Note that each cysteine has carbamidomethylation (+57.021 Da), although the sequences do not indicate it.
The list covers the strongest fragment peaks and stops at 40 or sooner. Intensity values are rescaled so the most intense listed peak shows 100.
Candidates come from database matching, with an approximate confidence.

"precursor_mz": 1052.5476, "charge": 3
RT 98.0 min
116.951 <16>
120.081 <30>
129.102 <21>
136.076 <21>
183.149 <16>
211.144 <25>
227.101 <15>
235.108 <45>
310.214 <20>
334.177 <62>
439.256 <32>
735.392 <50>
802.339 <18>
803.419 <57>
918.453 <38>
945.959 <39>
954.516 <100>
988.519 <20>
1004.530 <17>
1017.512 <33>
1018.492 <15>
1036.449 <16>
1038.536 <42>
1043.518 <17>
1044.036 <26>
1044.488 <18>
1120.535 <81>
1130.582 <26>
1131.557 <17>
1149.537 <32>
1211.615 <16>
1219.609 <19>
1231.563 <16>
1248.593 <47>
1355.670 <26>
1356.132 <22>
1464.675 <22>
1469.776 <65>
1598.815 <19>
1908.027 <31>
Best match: YAVICQEN(deam)GLVPIVEPEILVDGPHDIHK (75%); else YAVICQ(deam)ENGLVPIVEPEILVDGPHDIHK (5%); else something else (20%)
The peaks do not settle the modification site.
Ions assigned (first sequence):
116.951 <16> "?"
120.081 <30> "?"
129.102 <21> "y1-18"
136.076 <21> "Imm-Y"
183.149 <16> "int. PI-28"
211.144 <25> "int. PI"
227.101 <15> "int. EP"
235.108 <45> "b2"
310.214 <20> "int. LVP"
334.177 <62> "b3"
439.256 <32> "int. PIVE"
735.392 <50> "y13^2"
802.339 <18> "?"
803.419 <57> "y7"
918.453 <38> "y8"
945.959 <39> "?"
954.516 <100> "y17^2"
988.519 <20> "?"
1004.530 <17> "?"
1017.512 <33> "y9"
1018.492 <15> "?"
1036.449 <16> "b9"
1038.536 <42> "?"
1043.518 <17> "?"
1044.036 <26> "?"
1044.488 <18> "?"
1120.535 <81> "?"
1130.582 <26> "?"
1131.557 <17> "?"
1149.537 <32> "b10"
1211.615 <16> "?"
1219.609 <19> "?"
1231.563 <16> "b11-17"
1248.593 <47> "b11"
1355.670 <26> "?"
1356.132 <22> "?"
1464.675 <22> "?"
1469.776 <65> "y13"
1598.815 <19> "y14"
1908.027 <31> "y17"

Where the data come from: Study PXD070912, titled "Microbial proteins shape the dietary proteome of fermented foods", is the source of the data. The proteins had been digested by trypsin. Instrument: Orbitrap Exploris 480 (fragmentation by HCD).